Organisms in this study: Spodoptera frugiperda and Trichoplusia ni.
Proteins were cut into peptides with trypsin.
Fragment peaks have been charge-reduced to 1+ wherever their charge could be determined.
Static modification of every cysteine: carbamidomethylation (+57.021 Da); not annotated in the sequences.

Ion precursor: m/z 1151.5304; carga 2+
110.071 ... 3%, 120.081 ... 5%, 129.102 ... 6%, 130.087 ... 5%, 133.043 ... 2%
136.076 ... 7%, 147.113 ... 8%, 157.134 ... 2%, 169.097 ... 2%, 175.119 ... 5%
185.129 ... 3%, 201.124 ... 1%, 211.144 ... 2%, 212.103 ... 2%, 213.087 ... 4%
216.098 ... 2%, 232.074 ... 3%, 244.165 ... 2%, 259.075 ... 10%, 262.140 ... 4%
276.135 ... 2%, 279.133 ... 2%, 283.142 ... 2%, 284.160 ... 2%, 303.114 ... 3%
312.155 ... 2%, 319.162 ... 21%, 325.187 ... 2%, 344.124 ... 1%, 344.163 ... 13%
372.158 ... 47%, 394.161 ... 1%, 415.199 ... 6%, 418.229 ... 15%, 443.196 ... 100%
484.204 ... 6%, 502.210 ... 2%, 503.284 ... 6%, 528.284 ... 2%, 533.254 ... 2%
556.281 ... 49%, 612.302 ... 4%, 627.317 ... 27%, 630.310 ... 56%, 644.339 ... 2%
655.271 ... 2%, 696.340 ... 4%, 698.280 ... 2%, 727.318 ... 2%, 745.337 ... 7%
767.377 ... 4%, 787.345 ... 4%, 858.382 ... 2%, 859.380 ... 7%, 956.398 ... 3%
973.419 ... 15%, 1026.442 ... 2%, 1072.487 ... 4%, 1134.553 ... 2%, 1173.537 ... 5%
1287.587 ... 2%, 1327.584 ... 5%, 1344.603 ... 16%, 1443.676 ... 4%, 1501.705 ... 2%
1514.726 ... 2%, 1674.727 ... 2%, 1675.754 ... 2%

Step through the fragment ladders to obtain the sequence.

Precursor at m/z 1151.5304 and 2+, hence neutral mass 2301.046 Da.

The y series is read from the C-terminus and starts from water plus a proton (19.018):
y1 147.113: +128.095 = K
y2 262.140: +115.027 = D
y3 319.162: +57.022 = G
y4 418.229: +99.067 = V
y5 533.254: +115.025 = D
y6 630.310: +97.056 = P
y7 745.337: +115.027 = D
y8 859.380: +114.043 = N
y9 973.419: +114.039 = N
y10 1072.487: +99.068 = V
y11 1173.537: +101.050 = T
y12 1287.587: +114.050 = N
y13 1344.603: +57.016 = G
y14 1443.676: +99.073 = V
y16 1674.727: +231.051 = a gap that fits A + C(+57.02) (order open)
Delta (MH+ - last y): 627.33 = an unread stretch

These steps get as far as <627.33><231.051>VGNTVNNDPDVGDK, leaving the gaps open.

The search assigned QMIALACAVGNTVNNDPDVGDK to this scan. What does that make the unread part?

QMIALA accounts for the 627.33 gap (calc. 627.341).
C[Carbamidomethyl]A accounts for the 231.051 gap (calc. 231.068).
Calculated mass 2301.073 Da; observed 2301.046 Da.

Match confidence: 90%
Labelled peaks: 630.31 y(6) | 319.16 y(3) | 1344.60 y(13) | 418.23 y(4) | 973.42 y(9) | 147.11 y(1) | 745.34 y(7) | 859.38 y(8) | 129.10 y(1)-H2O | 484.20 PDVGD internal | 1327.58 y(13)-NH3 | 1173.54 y(11) | 130.09 y(1)-NH3 | 262.14 y(2) | 1443.68 y(14) | 1072.49 y(10) | 612.30 y(6)-H2O | 303.11 ACA internal | 956.40 y(9)-NH3 | 533.25 y(5) | 312.16 PDV internal | 133.04 imm. C(cam) | 1674.73 y(16) | 1287.59 y(12)